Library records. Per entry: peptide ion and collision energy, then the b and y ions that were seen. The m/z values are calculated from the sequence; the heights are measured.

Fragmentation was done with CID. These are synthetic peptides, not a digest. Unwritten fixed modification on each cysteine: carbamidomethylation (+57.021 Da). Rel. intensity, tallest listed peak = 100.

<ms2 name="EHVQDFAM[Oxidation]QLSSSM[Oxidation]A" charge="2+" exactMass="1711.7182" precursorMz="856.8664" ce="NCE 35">
<mz>267.109 324.122 366.177 411.154 414.188 487.705 494.236 498.186 551.735 608.277 609.263 611.271 651.793 695.309 738.825 739.329 756.331 792.345 812.343 827.368 886.365 957.402 974.404 1102.462 1104.470 1215.546 1219.497 1302.578 1347.556 1389.610 1446.624 1476.642</mz>
<intensity>2 11 3 14 1 1 6 34 1 3 10 21 5 2 12 26 60 3 55 29 27 25 24 30 12 100 12 41 4 18 3 12</intensity>
<assignment>"b(2)+" "y(3)+" "b(3)+" "y(4)+" "b(7)++" "b(8)++" "b(4)+" "y(5)+" "b(9)++" "b(10)++" "b(5)+" "y(6)+" "b(11)++" "b(12)++" "b(13)++" "y(7)+" "b(6)+" "y(14)++" "b(14)++" "b(7)+" "y(8)+" "y(9)+" "b(8)+" "b(9)+" "y(10)+" "b(10)+" "y(11)+" "b(11)+" "y(12)+" "b(12)+" "y(13)+" "b(13)+"</assignment>
</ms2>

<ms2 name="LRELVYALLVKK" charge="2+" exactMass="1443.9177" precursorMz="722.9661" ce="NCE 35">
<mz>270.192 275.208 374.276 399.235 423.248 467.310 479.790 487.360 512.319 536.332 588.374 600.444 611.388 666.424 671.481 774.451 834.545 845.488 933.613 958.572 1046.697 1071.656 1170.724 1175.740 1298.819</mz>
<intensity>3 9 10 2 3 2 15 7 3 12 3 6 9 4 10 9 10 19 4 38 3 62 100 6 28</intensity>
<assignment>"b(2)+" "y(2)+" "y(3)+" "b(3)+" "b(7)++" "y(8)++" "b(8)++" "y(4)+" "b(4)+" "b(9)++" "y(10)++" "y(5)+" "b(5)+" "y(11)++" "y(6)+" "b(6)+" "y(7)+" "b(7)+" "y(8)+" "b(8)+" "y(9)+" "b(9)+" "b(10)+" "y(10)+" "b(11)+"</assignment>
</ms2>

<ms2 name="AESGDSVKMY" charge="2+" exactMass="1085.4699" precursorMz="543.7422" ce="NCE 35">
<mz>182.081 201.087 288.119 313.122 314.162 345.140 371.676 400.186 441.217 443.702 453.205 460.167 508.224 547.199 627.317 646.268 742.344 774.363 799.365 886.398 905.403 1015.440</mz>
<intensity>34 30 8 47 6 3 1 1 56 19 22 12 5 1 21 40 12 40 18 100 65 1</intensity>
<assignment>"y(1)+" "b(2)+" "b(3)+" "y(2)+" "y(5)++" "b(4)+" "y(6)++" "y(7)++" "y(3)+" "y(8)++" "b(9)++" "b(5)+" "y(9)++" "b(6)+" "y(5)+" "b(7)+" "y(6)+" "b(8)+" "y(7)+" "y(8)+" "b(9)+" "y(9)+"</assignment>
</ms2>

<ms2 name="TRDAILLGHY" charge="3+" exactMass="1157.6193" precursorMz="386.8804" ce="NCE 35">
<mz>182.081 187.095 222.614 245.126 258.156 279.156 301.668 319.140 335.698 358.211 373.183 376.162 392.240 393.729 420.751 444.220 451.243 489.246 489.280 529.293 557.304 602.330 670.388 715.414</mz>
<intensity>50 2 1 35 1 16 89 2 87 3 1 91 25 1 1 18 1 100 100 1 68 45 29 1</intensity>
<assignment>"y(1)+" "b(3)++" "b(4)++" "y(4)++" "b(2)+" "b(5)++" "y(5)++" "y(2)+" "b(6)++" "y(6)++" "b(3)+" "y(3)+" "b(7)++" "y(7)++" "b(8)++" "b(4)+" "y(8)++" "y(4)+" "b(9)++" "y(9)++" "b(5)+" "y(5)+" "b(6)+" "y(6)+"</assignment>
</ms2>

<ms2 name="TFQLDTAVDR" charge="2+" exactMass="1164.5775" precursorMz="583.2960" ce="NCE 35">
<mz>175.119 249.123 281.153 290.146 338.667 377.182 389.214 395.209 459.238 460.251 490.266 532.772 561.299 605.293 676.326 706.341 777.378 789.410 876.446 917.469 991.473 1064.537</mz>
<intensity>3 26 1 17 1 27 22 1 73 23 25 10 31 13 70 8 9 89 10 100 4 1</intensity>
<assignment>"y(1)+" "b(2)+" "y(5)++" "y(2)+" "y(6)++" "b(3)+" "y(3)+" "y(7)++" "y(8)++" "y(4)+" "b(4)+" "y(9)++" "y(5)+" "b(5)+" "y(6)+" "b(6)+" "b(7)+" "y(7)+" "b(8)+" "y(8)+" "b(9)+" "y(9)+"</assignment>
</ms2>

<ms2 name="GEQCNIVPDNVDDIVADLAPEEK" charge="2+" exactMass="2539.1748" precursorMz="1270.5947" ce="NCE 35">
<mz>405.198 475.161 502.251 573.288 589.203 600.311 686.372 702.288 707.359 764.380 801.356 801.399 870.420 872.436 898.409 919.955 971.504 976.497 1013.436 1033.518 1084.589 1113.533 1127.479 1177.563 1199.615 1226.547 1242.084 1314.642 1341.574 1413.711 1456.601 1527.754 1569.685 1642.781 1668.753 1739.791 1739.833 1838.902 1854.817 1951.986 1967.901</mz>
<intensity>1 1 19 8 1 1 7 6 1 1 26 26 1 10 1 1 7 1 1 1 4 1 1 2 5 3 1 6 1 2 1 5 2 2 3 100 100 16 2 2 4</intensity>
<assignment>"y(3)+" "b(4)+" "y(4)+" "y(5)+" "b(5)+" "y(11)++" "y(6)+" "b(6)+" "y(13)++" "y(14)++" "b(7)+" "y(7)+" "y(16)++" "y(8)+" "b(8)+" "y(17)++" "y(9)+" "y(18)++" "b(9)+" "y(19)++" "y(10)+" "y(20)++" "b(10)+" "y(21)++" "y(11)+" "b(11)+" "y(22)++" "y(12)+" "b(12)+" "y(13)+" "b(13)+" "y(14)+" "b(14)+" "y(15)+" "b(15)+" "b(16)+" "y(16)+" "y(17)+" "b(17)+" "y(18)+" "b(18)+"</assignment>
</ms2>

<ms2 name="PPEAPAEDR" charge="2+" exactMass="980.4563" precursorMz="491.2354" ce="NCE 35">
<mz>175.119 195.113 290.146 294.143 324.155 329.661 395.193 419.188 442.709 563.282 587.278 658.315 692.325 787.358 807.352 884.411</mz>
<intensity>11 4 27 7 5 1 10 1 100 1 28 22 23 13 13 20</intensity>
<assignment>"y(1)+" "b(2)+" "y(2)+" "y(5)++" "b(3)+" "y(6)++" "b(4)+" "y(3)+" "y(8)++" "b(6)+" "y(5)+" "y(6)+" "b(7)+" "y(7)+" "b(8)+" "y(8)+"</assignment>
</ms2>

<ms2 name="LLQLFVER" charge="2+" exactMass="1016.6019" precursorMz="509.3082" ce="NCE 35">
<mz>175.119 227.175 275.653 304.162 355.234 396.224 403.230 452.766 468.318 550.298 615.386 663.382 714.455 791.441 843.497 904.525</mz>
<intensity>4 29 2 19 39 54 26 6 25 53 14 67 7 100 6 2</intensity>
<assignment>"y(1)+" "b(2)+" "y(4)++" "y(2)+" "b(3)+" "y(6)++" "y(3)+" "y(7)++" "b(4)+" "y(4)+" "b(5)+" "y(5)+" "b(6)+" "y(6)+" "b(7)+" "y(7)+"</assignment>
</ms2>

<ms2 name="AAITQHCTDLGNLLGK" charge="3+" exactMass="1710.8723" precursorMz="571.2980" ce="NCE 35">
<mz>204.134 256.166 272.676 301.187 317.218 357.729 391.684 415.243 430.302 442.208 465.766 485.272 499.722 544.345 545.782 556.264 584.774 601.367 614.311 622.331 641.796 678.340 698.338 714.451 728.864 754.880 782.361 783.391 785.406 820.925 829.478 883.409 930.525 998.436 1090.556 1111.520 1168.542 1227.615 1282.584 1395.669</mz>
<intensity>4 6 1 1 3 9 1 1 2 6 1 4 20 9 5 13 1 39 11 1 2 12 11 16 100 11 1 6 96 6 12 2 1 6 1 1 1 1 1 1</intensity>
<assignment>"y(2)+" "b(3)+" "y(5)++" "y(6)++" "y(3)+" "y(7)++" "b(7)++" "y(8)++" "y(4)+" "b(8)++" "y(9)++" "b(5)+" "b(9)++" "y(5)+" "y(10)++" "b(10)++" "b(11)++" "y(6)+" "y(11)++" "b(6)+" "b(12)++" "y(12)++" "b(13)++" "y(7)+" "y(13)++" "b(14)++" "b(7)+" "b(15)++" "y(14)++" "y(15)++" "y(8)+" "b(8)+" "y(9)+" "b(9)+" "y(10)+" "b(10)+" "b(11)+" "y(11)+" "b(12)+" "b(13)+"</assignment>
</ms2>